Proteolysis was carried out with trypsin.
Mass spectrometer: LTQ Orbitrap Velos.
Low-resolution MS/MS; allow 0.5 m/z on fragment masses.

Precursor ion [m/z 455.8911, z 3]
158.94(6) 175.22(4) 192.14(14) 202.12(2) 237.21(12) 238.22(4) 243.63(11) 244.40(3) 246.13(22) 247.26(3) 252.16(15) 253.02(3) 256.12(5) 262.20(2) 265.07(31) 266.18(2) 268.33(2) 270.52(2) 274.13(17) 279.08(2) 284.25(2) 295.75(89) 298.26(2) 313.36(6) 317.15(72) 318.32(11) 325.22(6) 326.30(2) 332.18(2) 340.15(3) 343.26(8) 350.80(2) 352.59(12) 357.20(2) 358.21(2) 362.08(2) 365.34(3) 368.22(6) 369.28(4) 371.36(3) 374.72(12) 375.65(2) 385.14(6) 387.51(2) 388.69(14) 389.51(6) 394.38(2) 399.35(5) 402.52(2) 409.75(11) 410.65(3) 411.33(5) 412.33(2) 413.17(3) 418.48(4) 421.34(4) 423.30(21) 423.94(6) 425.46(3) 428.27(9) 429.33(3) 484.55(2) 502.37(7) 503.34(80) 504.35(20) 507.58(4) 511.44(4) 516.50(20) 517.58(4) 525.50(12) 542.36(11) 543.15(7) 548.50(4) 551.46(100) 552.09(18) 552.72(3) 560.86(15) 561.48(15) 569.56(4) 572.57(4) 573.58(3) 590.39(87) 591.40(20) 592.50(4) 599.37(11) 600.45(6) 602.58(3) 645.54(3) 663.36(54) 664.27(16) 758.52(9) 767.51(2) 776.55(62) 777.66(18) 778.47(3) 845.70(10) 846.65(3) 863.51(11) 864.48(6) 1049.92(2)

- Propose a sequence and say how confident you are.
  YTPWDISWAAR
ID confidence: confident
Lower-ranked matches: -

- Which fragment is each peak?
  y1 175.22, a2 237.21, y2 246.13, y4++ 252.16, b2 265.07, y5++ 295.75, y3 317.15, y6-H2O++ 343.26, y6++ 352.59, b6++ 388.69, y7++ 409.75, b7-H2O++ 423.30, y4 503.34, y4 13C 504.35, b8-H2O++ 516.50, b8++ 525.50, y9-H2O++ 542.36, y9++ 551.46, b9++ 560.86, y5 590.39, y5 13C 591.40, b5 663.36, b5 13C 664.27, b6 776.55, b6 13C 777.66, b7 863.51, b7 13C 864.48